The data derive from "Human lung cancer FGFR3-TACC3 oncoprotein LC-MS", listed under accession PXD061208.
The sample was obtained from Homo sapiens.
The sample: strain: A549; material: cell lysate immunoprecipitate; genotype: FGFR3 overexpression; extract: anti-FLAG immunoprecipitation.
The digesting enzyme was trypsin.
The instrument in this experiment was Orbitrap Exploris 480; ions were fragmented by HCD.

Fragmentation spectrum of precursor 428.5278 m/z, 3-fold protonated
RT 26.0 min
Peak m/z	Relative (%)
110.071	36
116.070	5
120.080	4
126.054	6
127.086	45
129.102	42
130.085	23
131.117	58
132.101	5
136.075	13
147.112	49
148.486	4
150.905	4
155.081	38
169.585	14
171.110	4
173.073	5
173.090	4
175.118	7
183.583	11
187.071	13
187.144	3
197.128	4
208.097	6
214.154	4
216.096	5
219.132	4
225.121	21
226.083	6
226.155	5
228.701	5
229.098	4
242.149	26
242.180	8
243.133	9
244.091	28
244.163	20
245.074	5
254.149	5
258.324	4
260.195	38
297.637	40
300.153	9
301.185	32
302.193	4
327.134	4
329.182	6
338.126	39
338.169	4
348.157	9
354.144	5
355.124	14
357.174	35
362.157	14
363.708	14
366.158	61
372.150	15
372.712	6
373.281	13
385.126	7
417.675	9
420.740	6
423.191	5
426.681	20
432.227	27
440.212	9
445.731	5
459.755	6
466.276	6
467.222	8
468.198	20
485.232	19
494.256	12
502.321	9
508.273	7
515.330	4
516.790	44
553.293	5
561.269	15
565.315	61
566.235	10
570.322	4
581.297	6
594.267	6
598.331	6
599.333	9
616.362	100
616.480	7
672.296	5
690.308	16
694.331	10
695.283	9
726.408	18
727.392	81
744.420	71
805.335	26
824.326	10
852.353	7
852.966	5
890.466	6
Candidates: no peptide assigned
Observed mass: 1282.562 Da